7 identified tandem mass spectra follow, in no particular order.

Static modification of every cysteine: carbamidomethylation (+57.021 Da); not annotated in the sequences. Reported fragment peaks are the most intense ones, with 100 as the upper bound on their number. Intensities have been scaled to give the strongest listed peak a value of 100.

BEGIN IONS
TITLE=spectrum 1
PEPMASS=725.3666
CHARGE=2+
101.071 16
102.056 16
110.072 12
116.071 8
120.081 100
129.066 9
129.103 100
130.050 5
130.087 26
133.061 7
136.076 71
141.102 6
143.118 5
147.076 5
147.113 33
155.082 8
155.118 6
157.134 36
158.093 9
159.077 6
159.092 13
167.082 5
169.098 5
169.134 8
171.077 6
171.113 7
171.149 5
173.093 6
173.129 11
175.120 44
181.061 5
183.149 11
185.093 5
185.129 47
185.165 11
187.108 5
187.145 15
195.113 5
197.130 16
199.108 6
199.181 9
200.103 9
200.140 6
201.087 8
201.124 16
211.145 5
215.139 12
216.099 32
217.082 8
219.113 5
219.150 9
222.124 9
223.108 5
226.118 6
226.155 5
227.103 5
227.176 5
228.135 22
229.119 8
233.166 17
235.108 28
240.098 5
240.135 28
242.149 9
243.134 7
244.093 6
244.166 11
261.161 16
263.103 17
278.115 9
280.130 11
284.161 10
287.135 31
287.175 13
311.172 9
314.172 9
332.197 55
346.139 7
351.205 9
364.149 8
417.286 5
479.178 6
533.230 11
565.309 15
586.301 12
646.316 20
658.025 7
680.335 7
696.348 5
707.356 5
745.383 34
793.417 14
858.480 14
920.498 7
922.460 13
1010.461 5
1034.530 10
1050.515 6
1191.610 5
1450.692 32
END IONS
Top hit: DFTDLIVINEDR
Conf.: 99%
Molecular formula: C63H100N16O23
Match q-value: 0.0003
Interpreted peaks:
imm. F	120.081
y1	175.120
y6	745.383
a2	235.108
y5	646.316
b2	263.103
imm. E	102.056
y7	858.480
y4	533.230
y1-NH3	158.093
b3	364.149
b3-H2O	346.139
b4	479.178

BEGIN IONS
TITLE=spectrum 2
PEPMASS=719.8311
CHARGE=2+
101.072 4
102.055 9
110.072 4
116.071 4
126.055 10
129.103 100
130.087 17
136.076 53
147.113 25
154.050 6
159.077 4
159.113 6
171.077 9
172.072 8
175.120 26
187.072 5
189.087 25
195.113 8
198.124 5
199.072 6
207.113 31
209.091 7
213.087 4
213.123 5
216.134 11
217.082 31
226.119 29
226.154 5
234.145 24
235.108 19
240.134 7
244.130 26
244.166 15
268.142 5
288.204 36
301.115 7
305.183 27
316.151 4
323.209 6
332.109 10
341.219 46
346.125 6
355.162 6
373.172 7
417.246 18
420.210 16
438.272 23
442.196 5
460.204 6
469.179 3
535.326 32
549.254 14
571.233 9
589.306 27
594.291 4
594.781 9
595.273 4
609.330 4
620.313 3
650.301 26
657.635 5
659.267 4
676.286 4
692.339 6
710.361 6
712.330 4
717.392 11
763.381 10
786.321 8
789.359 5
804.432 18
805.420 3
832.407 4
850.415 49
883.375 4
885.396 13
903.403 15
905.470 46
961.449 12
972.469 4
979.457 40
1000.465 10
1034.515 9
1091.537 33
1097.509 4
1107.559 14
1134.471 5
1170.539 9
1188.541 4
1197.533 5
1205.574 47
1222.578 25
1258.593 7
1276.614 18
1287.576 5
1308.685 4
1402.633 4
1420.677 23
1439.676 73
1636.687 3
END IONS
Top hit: SEDKESLTEDASK
Conf.: 99%
Molecular formula: C57H95N15O28
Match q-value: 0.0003
Interpreted peaks:
y1-H2O	129.103
y8	850.415
y9	979.457
b2	217.082
y3	305.183
y6	650.301
y1	147.113
a2	189.087
y11	1222.578
y2	234.145
y1-NH3	130.087
y4	420.210
y5	549.254
y10	1107.559
y9-H2O	961.449
y2-H2O	216.134
b3	332.109
y7	763.381
imm. E	102.055
b5-H2O	571.233
EDK internal	373.172
b2-H2O	199.072
b4	460.204
TED internal	346.125
EDK-H2O internal	355.162
b10	1134.471
b4-H2O	442.196
b7	789.359
b6	676.286
y8-H2O	832.407

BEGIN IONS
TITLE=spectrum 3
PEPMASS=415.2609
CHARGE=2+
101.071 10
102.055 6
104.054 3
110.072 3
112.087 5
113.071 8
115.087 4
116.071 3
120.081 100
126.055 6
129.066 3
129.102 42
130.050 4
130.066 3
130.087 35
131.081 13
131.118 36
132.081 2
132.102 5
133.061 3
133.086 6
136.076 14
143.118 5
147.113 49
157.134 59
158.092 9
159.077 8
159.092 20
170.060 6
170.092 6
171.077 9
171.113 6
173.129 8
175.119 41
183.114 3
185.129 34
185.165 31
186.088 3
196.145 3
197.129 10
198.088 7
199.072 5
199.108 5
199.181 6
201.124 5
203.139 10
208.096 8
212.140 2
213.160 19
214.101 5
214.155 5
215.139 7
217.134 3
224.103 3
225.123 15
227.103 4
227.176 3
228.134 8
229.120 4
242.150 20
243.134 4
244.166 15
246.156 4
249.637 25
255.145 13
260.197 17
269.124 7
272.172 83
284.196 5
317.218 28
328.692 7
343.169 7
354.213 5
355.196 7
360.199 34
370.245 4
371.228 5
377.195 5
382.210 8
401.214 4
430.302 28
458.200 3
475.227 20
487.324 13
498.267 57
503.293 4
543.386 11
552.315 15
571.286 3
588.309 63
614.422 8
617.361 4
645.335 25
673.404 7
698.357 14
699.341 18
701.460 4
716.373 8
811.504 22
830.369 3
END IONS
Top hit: QSALLGLK
Conf.: 99%
Molecular formula: C37H68N10O11
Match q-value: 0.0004
Interpreted peaks:
y1	147.113
y1-H2O	129.102
y1-NH3	130.087
y3	317.218
y4	430.302
y2	260.197
b6-H2O	552.315
y5	543.386
a1	101.071
y6	614.422
b4-H2O	382.210
b3-H2O	269.124
b2-H2O	198.088
b2-NH3	199.072
y7	701.460

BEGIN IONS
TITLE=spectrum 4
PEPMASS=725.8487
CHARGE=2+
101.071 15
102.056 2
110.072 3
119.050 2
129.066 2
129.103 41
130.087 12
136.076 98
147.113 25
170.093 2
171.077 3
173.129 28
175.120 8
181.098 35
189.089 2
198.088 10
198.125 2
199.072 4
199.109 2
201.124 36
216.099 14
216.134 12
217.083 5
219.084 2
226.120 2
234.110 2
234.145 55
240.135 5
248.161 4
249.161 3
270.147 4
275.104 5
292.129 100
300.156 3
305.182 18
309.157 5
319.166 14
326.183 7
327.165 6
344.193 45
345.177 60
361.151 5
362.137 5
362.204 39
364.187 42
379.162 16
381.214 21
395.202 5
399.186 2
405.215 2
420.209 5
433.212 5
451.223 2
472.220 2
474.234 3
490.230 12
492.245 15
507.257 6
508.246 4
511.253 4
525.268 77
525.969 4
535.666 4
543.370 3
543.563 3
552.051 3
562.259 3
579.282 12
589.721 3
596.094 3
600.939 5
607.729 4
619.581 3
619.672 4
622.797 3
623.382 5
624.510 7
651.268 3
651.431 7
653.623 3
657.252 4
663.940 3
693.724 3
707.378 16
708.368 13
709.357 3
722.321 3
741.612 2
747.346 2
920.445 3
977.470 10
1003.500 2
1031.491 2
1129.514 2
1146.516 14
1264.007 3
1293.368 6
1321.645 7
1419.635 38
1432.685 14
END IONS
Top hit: EFRGQENGLDGTK
Conf.: 90%
Molecular formula: C60H95N19O23
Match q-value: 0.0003
Interpreted peaks:
y1-H2O	129.103
y1	147.113
y3	305.182
imm. Q	101.071
b10	1146.516
y1-NH3	130.087
y11-NH3++	579.282
y12	1321.645
y4	420.209
y2	248.161
b6	747.346
a9	1003.500
a1	102.056
b9	1031.491

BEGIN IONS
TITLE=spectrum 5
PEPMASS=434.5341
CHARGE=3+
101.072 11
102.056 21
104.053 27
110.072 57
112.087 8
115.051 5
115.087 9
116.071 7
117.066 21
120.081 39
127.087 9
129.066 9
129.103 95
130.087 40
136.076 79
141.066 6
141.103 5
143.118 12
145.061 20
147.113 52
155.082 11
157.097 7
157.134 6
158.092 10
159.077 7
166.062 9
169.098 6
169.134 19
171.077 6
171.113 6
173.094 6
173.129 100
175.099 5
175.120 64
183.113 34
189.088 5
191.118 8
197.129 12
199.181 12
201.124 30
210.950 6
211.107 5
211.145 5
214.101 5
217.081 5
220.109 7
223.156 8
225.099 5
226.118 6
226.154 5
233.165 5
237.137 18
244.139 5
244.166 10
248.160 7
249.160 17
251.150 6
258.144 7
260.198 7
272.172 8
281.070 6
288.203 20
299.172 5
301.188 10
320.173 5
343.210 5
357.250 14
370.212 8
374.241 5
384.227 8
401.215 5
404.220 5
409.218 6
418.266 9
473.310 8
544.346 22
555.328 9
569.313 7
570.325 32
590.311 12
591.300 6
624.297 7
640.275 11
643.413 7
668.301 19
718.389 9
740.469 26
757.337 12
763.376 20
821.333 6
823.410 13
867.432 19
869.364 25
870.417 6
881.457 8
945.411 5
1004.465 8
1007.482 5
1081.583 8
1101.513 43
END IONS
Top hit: MVHIDEEM[+15.9949]GPK
Conf.: 90%
Molecular formula: C54H88N14O19S2
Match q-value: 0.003
Interpreted peaks:
y1-H2O	129.103
imm. H	110.072
y1	147.113
y1-NH3	130.087
imm. M	104.053
imm. E	102.056
y7-CH4SO	757.337
y3	301.188
y2	244.166
y4-CH4SO	384.227
y8-CH4SO	870.417
y7	821.333
y9-CH4SO	1007.482
y2-H2O	226.154

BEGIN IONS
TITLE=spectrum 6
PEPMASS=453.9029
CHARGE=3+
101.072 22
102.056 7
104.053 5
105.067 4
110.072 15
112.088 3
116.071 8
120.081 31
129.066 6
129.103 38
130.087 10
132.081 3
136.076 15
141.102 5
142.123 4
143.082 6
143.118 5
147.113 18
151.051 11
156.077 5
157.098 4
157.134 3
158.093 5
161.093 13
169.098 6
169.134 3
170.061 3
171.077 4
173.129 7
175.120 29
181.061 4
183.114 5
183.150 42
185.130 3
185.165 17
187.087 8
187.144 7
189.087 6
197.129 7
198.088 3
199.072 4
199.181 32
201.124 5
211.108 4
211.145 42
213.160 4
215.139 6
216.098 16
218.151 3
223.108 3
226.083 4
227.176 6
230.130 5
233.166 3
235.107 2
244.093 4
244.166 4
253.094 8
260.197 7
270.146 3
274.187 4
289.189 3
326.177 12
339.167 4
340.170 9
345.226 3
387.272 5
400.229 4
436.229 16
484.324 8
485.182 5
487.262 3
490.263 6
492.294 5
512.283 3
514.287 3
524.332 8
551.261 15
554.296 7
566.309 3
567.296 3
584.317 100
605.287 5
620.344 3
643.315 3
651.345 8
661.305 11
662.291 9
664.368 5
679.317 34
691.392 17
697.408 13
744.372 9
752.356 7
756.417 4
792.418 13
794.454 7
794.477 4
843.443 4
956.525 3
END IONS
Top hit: TSSQLVTMHDLK
Conf.: 90%
Molecular formula: C57H98N16O20S
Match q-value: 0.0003
Interpreted peaks:
y1-H2O	129.103
imm. Q	101.072
y1	147.113
imm. H	110.072
a2	161.093
y1-NH3	130.087
y6	744.372
y2	260.197
b2	189.087
imm. M	104.053
y7	843.443
b2-H2O	171.077
y4	512.283
y8	956.525

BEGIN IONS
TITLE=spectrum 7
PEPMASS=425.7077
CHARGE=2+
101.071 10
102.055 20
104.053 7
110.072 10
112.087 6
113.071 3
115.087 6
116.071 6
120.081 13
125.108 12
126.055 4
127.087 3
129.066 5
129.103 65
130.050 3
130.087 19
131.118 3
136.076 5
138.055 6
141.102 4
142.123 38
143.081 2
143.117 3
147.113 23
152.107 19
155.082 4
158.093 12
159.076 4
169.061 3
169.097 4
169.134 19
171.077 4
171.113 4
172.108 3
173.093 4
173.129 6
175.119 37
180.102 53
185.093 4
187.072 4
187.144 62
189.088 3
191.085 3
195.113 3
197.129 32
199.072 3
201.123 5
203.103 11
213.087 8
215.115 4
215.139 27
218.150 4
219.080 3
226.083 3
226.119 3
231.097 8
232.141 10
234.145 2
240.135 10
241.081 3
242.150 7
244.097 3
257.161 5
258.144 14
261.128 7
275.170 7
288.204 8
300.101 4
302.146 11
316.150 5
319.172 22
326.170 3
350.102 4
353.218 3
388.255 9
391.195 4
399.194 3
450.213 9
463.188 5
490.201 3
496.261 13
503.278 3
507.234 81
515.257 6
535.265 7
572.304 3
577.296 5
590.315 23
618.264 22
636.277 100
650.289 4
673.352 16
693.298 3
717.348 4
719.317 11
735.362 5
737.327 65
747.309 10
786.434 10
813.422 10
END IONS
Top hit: LTEGMSGR
Conf.: 99%
Molecular formula: C33H59N11O13S
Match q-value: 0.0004
Interpreted peaks:
y6	636.277
y5	507.234
y7	737.327
a2	187.144
y1	175.119
b2-H2O	197.129
b2	215.139
y6-H2O	618.264
y3	319.172
imm. E	102.055
y1-NH3	158.093
TE-CO internal	203.103
y3-NH3	302.146
y7-H2O	719.317
y2	232.141
y4	450.213
TE internal	231.097
TE-H2O internal	213.087
imm. M	104.053
imm. R-NH3	112.087
EG-CO internal	159.076
EG internal	187.072
y2-NH3	215.115
b3-H2O	326.170
MS-CO internal	191.085
EG-H2O internal	169.061
MS internal	219.080

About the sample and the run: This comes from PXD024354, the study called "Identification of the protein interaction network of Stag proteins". This one is from Homo sapiens. Peptides were generated by digestion with trypsin. Mass spectrometer used: Q Exactive. Fragments with a clear isotope pattern were recalculated as singly charged ions.